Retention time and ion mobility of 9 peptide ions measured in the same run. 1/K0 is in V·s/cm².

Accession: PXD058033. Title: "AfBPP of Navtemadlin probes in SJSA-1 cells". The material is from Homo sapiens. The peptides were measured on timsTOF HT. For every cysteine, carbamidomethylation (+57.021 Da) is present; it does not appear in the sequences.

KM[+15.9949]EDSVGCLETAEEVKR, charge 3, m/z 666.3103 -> 1/K0 0.967, RT 7.0 min
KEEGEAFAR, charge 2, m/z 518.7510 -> 1/K0 0.858, RT 3.5 min
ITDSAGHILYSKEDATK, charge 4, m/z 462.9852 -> 1/K0 0.867, RT 6.8 min
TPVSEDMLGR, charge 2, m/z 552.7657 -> 1/K0 0.902, RT 8.1 min
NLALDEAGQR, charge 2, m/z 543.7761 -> 1/K0 0.887, RT 7.1 min
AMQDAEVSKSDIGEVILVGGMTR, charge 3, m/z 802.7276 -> 1/K0 0.977, RT 15.8 min
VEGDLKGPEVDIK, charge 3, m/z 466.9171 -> 1/K0 0.871, RT 8.0 min
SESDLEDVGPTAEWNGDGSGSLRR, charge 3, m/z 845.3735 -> 1/K0 0.954, RT 11.4 min
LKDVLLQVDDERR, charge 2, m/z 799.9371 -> 1/K0 1.086, RT 8.3 min